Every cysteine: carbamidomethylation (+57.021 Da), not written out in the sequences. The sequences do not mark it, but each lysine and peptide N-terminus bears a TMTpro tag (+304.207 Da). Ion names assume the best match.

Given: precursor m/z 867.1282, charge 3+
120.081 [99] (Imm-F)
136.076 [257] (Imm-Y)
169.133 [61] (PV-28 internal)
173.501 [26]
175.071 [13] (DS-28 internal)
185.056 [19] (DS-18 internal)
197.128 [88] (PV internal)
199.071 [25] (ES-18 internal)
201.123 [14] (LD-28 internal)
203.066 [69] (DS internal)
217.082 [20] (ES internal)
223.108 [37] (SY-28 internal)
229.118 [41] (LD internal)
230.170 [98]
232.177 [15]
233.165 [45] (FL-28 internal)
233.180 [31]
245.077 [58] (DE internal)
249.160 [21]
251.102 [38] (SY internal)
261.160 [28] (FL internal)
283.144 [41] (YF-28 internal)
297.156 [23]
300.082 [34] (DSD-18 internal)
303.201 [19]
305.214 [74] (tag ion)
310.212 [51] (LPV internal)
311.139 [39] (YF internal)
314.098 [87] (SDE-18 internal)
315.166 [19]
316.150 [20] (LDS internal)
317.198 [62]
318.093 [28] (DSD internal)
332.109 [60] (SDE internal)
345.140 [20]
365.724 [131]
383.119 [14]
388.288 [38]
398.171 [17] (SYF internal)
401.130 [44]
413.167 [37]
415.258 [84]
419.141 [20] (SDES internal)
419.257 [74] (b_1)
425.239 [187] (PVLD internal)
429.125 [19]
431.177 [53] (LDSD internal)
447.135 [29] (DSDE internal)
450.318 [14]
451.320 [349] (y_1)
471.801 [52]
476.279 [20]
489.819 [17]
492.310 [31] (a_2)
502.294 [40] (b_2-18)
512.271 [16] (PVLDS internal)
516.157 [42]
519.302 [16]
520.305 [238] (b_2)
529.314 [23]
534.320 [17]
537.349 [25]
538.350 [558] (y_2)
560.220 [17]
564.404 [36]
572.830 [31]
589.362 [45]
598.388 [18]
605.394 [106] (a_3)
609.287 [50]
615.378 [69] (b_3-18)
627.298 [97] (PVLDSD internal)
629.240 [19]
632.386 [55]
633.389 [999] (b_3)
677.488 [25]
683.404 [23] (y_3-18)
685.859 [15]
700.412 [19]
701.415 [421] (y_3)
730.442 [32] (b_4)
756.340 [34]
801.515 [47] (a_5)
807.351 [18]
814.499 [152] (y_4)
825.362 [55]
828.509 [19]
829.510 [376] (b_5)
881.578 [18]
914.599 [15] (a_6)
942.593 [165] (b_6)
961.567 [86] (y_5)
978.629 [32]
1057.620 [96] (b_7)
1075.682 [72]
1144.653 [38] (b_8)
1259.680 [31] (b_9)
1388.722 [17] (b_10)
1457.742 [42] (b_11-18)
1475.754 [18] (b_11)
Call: NTLPVLDSDESYFLYSK
How sure: firm, 99%
Could also be: none
Monoisotopic mass: 2598.3714 Da
Precursor error: -3.3 ppm
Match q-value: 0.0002
Stretches of unproven order: none

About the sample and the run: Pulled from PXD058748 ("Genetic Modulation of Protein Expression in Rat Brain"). The sample material stems from Rattus norvegicus. Experimental condition: material: whole brain. Proteins were subjected to digestion with trypsin. The spectra come from Orbitrap Fusion, and fragmentation was by HCD.